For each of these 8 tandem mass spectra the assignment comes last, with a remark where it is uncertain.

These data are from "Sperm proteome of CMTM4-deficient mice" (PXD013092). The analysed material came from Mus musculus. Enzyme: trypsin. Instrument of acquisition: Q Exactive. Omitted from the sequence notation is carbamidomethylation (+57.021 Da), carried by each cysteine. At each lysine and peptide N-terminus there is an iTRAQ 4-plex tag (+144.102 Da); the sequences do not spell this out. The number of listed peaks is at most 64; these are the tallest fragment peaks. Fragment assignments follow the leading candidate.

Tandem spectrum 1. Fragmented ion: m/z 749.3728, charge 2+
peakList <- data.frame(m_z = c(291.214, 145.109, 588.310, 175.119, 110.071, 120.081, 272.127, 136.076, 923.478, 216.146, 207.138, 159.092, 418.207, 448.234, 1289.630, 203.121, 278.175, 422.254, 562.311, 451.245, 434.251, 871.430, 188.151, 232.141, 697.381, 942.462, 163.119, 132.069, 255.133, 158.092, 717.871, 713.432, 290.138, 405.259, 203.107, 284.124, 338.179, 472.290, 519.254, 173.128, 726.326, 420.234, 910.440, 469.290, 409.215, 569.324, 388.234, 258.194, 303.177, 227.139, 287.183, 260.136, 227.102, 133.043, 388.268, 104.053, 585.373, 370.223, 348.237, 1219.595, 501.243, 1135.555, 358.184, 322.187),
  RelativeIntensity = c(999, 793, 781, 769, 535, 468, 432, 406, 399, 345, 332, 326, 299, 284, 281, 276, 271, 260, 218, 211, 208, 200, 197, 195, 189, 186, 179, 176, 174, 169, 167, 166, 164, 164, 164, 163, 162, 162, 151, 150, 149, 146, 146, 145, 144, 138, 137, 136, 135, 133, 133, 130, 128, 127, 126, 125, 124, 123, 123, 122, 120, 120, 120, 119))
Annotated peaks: no ion series assigned
Leading candidate: no peptide assigned

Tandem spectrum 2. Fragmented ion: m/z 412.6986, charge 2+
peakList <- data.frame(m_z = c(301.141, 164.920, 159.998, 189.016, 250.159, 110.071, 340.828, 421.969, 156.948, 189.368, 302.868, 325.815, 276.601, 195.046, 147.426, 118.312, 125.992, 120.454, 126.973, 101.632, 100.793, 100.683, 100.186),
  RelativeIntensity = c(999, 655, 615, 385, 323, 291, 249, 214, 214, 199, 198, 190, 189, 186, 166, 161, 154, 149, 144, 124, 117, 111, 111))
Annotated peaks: no ion series assigned
Leading candidate: no confident match

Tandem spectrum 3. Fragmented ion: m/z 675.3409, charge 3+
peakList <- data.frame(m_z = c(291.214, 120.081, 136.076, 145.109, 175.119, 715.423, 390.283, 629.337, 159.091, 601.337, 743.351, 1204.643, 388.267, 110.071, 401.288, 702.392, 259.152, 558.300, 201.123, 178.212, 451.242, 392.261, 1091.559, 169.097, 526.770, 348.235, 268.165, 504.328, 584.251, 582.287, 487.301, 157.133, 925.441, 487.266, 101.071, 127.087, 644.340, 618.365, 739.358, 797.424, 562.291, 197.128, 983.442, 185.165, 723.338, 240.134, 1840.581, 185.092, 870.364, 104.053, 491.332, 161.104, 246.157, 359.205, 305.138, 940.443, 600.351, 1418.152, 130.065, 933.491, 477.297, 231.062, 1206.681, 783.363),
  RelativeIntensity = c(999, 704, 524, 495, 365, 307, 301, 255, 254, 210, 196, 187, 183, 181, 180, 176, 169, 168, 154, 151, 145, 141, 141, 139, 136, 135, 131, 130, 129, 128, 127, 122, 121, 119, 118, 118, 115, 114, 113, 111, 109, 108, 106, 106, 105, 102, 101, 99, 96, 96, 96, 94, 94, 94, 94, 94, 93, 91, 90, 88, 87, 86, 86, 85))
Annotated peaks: no ion series assigned
Leading candidate: no reliable match

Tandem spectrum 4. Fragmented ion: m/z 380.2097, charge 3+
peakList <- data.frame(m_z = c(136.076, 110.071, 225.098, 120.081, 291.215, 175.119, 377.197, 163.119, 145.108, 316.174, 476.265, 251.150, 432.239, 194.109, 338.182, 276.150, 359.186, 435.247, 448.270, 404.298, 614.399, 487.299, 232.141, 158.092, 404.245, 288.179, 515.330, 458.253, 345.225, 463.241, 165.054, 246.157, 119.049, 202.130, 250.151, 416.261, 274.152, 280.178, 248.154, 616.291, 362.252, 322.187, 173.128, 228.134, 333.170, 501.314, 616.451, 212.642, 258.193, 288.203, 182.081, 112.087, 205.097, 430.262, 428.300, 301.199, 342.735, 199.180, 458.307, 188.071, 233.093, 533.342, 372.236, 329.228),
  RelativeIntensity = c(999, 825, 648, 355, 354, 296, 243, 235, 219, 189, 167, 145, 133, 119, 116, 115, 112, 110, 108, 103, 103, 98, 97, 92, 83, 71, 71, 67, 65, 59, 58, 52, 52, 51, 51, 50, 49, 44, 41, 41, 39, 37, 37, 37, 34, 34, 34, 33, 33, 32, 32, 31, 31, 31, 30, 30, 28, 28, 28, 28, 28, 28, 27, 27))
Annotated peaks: no ion series assigned
Leading candidate: no peptide assigned

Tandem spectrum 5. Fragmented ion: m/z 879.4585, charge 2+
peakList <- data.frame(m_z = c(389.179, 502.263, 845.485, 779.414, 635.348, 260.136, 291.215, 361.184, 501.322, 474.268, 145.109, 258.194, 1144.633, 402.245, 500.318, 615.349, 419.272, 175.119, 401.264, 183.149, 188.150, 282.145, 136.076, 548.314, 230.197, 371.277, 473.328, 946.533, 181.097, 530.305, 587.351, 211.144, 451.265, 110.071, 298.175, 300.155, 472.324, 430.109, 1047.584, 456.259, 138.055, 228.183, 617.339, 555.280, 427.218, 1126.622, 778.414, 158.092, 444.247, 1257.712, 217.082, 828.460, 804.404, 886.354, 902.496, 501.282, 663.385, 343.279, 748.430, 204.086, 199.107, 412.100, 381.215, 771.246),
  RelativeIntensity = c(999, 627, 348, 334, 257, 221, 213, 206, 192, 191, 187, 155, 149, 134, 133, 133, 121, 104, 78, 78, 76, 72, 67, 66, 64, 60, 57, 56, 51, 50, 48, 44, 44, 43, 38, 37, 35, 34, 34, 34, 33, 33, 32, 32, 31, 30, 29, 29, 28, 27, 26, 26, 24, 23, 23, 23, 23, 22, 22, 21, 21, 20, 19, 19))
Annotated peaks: no ion series assigned
Leading candidate: unassigned

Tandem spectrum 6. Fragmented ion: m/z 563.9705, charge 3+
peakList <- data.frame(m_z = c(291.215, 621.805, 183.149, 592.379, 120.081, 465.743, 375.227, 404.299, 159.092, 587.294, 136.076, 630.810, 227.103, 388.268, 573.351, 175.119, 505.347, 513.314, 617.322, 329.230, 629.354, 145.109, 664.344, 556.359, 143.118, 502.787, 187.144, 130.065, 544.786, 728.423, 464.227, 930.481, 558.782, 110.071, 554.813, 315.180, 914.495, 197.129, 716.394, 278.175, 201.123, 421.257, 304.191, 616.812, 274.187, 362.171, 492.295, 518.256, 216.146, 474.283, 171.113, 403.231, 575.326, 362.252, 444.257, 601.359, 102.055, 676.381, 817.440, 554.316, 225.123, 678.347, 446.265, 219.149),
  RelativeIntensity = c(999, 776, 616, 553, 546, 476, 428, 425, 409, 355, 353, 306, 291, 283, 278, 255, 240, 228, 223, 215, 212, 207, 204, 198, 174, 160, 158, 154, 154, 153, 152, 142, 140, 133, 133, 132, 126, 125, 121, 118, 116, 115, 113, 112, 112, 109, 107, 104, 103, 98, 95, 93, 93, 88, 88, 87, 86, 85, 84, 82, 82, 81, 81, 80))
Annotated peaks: no ion series assigned
Leading candidate: no confident match

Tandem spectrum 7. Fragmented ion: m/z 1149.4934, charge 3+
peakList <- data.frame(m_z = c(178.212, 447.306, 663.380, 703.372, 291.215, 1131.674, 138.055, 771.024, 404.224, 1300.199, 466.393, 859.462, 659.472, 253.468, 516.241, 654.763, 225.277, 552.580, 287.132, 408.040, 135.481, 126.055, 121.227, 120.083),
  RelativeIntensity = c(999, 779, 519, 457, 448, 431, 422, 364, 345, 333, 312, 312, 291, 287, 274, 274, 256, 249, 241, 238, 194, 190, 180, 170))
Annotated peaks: no ion series assigned
Leading candidate: unassigned

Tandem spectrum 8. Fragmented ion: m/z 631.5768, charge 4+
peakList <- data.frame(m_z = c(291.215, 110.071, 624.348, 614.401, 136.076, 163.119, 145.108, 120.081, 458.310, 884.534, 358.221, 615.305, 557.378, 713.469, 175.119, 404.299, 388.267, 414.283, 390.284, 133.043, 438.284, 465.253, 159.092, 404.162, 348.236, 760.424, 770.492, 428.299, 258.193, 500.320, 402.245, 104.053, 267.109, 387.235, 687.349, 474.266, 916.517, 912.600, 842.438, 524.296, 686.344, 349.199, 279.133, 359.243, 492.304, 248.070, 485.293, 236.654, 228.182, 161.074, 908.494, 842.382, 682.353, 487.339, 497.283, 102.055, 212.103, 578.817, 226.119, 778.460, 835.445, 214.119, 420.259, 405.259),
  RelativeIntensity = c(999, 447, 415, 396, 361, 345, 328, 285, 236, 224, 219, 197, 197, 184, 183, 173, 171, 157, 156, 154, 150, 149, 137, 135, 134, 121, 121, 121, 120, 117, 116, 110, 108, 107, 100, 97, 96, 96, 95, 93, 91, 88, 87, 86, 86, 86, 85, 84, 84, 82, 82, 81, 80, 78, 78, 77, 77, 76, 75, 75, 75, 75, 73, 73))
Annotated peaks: no ion series assigned
Leading candidate: unassigned